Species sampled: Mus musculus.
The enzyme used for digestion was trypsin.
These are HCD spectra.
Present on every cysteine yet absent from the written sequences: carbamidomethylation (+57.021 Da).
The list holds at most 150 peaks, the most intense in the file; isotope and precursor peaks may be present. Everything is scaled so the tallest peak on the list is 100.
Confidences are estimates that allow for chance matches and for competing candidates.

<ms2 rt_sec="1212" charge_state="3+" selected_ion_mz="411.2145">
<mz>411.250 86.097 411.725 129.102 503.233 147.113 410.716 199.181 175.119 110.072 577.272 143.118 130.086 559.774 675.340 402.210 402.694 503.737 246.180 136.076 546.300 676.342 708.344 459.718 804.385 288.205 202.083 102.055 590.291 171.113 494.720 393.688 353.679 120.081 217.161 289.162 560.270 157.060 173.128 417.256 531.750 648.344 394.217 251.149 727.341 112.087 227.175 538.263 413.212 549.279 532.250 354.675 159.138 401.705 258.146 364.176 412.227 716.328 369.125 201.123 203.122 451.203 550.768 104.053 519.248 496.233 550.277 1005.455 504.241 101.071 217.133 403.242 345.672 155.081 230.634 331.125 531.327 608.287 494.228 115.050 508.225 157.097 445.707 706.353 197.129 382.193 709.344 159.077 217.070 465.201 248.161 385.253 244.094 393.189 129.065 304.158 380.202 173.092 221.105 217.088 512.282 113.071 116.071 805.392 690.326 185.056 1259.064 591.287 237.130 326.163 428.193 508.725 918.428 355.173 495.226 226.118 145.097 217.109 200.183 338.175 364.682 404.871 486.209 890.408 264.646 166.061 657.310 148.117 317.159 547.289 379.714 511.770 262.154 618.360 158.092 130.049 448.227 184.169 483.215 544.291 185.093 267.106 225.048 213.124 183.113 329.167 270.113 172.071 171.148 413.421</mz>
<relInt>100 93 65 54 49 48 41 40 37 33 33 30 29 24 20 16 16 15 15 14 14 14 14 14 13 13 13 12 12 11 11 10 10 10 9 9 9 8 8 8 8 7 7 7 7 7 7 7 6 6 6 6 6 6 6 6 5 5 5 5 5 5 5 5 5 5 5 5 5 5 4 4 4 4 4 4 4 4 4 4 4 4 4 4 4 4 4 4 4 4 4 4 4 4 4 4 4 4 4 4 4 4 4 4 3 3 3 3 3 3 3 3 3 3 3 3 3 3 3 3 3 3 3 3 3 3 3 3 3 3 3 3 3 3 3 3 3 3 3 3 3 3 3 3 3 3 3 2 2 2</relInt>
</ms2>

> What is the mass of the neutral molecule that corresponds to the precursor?
The expression (m/z − 1.00728) × 3 evaluates to 1230.622 Da.

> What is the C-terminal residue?
The residue is arginine (R).

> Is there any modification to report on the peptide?
No modifications to list.

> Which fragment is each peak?
86.097 immonium L/I, 102.055 immonium E, 112.087 immonium R-NH3, 158.092 y1-NH3, 175.119 y1, 199.181 a2, 200.183 a2 M+1, 227.175 b2, 264.646 y4-H2O++, 289.162 y2, 329.167 y5-H2O++, 331.125 int(SNE), 338.175 y5++, 393.688 y6-H2O++, 402.694 y6++, 417.256 y3, 451.203 y7-NH3++, 459.718 y7++, 494.228 y8-H2O++, 494.720 y8-NH3++, 495.226 y8-NH3++ M+1, 503.233 y8++, 503.737 y8++ M+1, 504.241 y8++ M+2, 546.300 y4, 550.768 y9-H2O++, 559.774 y9++, 675.340 y5, 676.342 y5 M+1, 804.385 y6, 805.392 y6 M+1, 918.428 y7, 1005.455 y8

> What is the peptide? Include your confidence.
LLSNEEEKNR
Confidence: confident, 99%
Alternatives: n/a

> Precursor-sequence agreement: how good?
The m/z should be 411.2141 in theory, so the error is +1.0 ppm.

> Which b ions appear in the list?
b2.

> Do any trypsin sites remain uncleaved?
1 altogether: after K8.